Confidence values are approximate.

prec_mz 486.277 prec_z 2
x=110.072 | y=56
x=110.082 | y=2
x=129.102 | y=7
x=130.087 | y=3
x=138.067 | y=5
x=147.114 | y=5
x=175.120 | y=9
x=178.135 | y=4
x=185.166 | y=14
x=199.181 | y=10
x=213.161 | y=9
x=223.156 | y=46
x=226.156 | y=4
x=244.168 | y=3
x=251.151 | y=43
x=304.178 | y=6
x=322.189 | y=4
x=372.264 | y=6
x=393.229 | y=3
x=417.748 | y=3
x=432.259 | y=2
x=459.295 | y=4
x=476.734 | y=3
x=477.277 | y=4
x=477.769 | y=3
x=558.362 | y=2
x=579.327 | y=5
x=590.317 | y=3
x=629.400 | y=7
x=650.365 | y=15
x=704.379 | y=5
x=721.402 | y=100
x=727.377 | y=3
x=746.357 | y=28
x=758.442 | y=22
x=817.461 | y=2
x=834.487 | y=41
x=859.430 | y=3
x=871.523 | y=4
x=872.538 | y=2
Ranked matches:
1. HLAAFKER - 99%
Elemental formula: C44H70N14O11 | Explained intensity: 69% | Cleavages seen: 6 of 7 | Precursor neutral mass: 970.539 Da | Order not shown by the fragments: K6-E7
Assignments: 110.07 -> imm. H; 175.12 -> y1; 223.16 -> a2; 251.15 -> b2; 304.18 -> b3-H2O; 322.19 -> b3; 393.23 -> b4; 417.75 -> y7++; 432.26 -> y3; 477.77 -> prec-NH3++; 579.33 -> y4; 650.37 -> y5; 704.38 -> y6-NH3; 721.40 -> y6; 817.46 -> y7-NH3; 834.49 -> y7

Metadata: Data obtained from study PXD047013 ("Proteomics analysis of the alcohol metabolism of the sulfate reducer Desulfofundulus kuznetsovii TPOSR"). Species sampled: Desulfofundulus sp. TPOSR. Recorded for this sample: strain: TPOSR (DSM 110707); genome: GCF_011393055.1; material: cells; treatment: lactate (20 mM) as electron donor; time: mid-exponential phase. Proteins were subjected to digestion with trypsin. Note that the data were acquired on Orbitrap Exploris 480 with HCD fragmentation.